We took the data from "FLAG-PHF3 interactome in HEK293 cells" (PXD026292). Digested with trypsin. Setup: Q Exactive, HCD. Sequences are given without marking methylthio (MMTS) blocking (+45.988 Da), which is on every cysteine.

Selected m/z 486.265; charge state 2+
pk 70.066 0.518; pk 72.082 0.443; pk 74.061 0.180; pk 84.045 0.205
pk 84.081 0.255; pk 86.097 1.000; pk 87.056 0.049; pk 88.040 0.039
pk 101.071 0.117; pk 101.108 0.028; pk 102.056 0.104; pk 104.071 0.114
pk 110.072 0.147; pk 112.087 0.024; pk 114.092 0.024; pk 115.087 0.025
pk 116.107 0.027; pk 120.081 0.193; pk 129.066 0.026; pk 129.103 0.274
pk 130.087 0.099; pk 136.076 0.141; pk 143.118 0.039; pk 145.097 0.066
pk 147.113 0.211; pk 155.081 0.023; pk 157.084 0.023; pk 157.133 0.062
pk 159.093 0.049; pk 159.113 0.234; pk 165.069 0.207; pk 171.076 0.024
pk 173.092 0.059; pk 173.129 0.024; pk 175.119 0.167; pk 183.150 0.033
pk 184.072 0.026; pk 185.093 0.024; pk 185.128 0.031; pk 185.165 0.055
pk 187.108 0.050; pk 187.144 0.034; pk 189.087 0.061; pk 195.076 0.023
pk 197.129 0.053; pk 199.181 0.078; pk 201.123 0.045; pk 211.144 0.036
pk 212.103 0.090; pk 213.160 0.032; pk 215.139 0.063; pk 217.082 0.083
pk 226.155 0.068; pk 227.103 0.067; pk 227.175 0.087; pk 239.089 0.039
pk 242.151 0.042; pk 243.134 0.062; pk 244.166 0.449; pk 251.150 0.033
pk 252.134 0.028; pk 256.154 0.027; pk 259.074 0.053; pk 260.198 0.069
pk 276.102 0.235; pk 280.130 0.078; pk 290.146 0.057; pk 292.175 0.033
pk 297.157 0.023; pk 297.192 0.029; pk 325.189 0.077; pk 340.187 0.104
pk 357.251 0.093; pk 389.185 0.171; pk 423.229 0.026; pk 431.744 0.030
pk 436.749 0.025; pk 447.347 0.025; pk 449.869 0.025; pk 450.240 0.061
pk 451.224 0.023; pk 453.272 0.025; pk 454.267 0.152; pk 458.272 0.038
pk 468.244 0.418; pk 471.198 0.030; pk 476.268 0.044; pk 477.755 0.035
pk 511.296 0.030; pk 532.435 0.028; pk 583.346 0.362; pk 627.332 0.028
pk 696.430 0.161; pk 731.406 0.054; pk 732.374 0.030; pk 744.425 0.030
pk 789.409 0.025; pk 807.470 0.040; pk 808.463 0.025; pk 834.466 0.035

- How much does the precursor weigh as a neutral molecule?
  Result 970.515 Da; calc: (m/z − 1.00728) × 2.

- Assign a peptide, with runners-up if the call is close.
  M[Oxidation]QLPELPK, very strong, 98%

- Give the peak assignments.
  Imm-P: 70.07
Imm-E-H2O: 84.05
Imm-K-NH3: 84.08
Imm-L/I: 86.10
Imm-Q: 101.07
Imm-K: 101.11
Imm-E: 102.06
y1-H2O: 129.10
y1-NH3: 130.09
y1: 147.11
b2-CH4SO: 212.10
y2-H2O: 226.16
y2: 244.17
b2-NH3: 259.07
b2: 276.10
y5 2+: 292.18
b3-CH4SO: 325.19
LPE internal: 340.19
y3: 357.25
b3: 389.19
LPEL internal: 453.27
precursor-CH4SO 2+: 454.27
QLPE internal: 468.24
precursor-NH3 2+: 477.76
y5: 583.35
y6: 696.43